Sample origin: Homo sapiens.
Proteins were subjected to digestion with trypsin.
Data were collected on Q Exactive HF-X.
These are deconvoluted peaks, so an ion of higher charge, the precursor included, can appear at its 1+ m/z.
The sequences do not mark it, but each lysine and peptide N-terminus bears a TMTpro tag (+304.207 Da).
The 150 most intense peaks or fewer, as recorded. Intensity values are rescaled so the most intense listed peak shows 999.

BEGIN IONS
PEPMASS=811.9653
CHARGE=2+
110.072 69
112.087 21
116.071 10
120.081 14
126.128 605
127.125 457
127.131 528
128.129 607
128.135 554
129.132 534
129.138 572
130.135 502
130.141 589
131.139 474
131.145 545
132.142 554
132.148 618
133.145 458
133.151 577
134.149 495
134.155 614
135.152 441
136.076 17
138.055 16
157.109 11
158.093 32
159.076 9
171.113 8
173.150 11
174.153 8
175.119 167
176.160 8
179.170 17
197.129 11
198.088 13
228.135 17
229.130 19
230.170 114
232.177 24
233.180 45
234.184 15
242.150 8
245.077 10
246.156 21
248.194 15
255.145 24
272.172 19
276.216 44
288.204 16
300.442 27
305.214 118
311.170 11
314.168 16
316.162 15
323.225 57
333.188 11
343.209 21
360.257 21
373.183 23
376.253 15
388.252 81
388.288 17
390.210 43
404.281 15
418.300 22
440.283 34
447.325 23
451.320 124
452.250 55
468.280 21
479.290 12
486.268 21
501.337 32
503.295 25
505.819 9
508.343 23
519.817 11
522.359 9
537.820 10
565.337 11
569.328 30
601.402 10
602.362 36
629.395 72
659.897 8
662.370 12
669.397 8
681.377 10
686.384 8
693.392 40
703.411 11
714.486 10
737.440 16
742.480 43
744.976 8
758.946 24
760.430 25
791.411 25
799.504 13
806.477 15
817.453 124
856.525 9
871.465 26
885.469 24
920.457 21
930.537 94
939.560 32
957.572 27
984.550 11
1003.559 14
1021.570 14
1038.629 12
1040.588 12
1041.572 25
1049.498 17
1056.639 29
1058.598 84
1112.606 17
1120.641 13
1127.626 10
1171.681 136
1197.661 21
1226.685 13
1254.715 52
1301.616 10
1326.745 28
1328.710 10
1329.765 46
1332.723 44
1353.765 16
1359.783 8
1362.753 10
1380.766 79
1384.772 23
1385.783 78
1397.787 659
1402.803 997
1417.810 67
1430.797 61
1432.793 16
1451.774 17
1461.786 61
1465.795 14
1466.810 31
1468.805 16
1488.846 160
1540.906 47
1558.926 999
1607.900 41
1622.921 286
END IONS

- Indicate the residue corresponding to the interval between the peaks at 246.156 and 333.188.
  The step is 87.032; serine (S) has residue mass 87.032 and matches it.

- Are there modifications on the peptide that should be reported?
  Yes, list oxidation on M1.

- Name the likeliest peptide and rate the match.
  M[Oxidation]LQLGGTVIGSAR
Certainty: near certain
Not ruled out: nothing close

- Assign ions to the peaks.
  imm. R-NH3	112.087
tag reporter	126.128
tag reporter	127.125
tag reporter	127.131
tag reporter	128.129
tag reporter	128.135
tag reporter	129.132
tag reporter	129.138
tag reporter	130.135
tag reporter	130.141
tag reporter	131.139
tag reporter	131.145
tag reporter	132.142
tag reporter	132.148
tag reporter	133.145
tag reporter	133.151
tag reporter	134.149
tag reporter	134.155
tag reporter	135.152
y1-H2O	157.109
y1-NH3	158.093
y1	175.119
y2-NH3	229.130
y2	246.156
tag ion	305.214
y3-NH3	316.162
y3	333.188
y4-NH3	373.183
y4	390.210
b1	452.250
y5-NH3	486.268
b2-CH4SO	501.337
y5	503.295
b2	565.337
y6	602.362
b3-CH4SO	629.395
y7-NH3	686.384
b3	693.392
y7	703.411
b4-CH4SO	742.480
y8	760.430
b5-CH4SO	799.504
b4	806.477
y9	817.453
b6-CH4SO	856.525
y10	930.537
b7-CH4SO	957.572
b7-H2O	1003.559
b7	1021.570
y11-H2O	1040.588
y11-NH3	1041.572
b8-CH4SO	1056.639
y11	1058.598
b8	1120.641
y12	1171.681
b12-H2O	1430.797
p	1622.921

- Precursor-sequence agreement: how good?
  By calculation the m/z is 811.9646, which means an error of +0.9 ppm.

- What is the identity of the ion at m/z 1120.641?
  m/z 1120.641 is assigned as b8, that is, the first 8 residues (MLQLGGTV), charge 1+.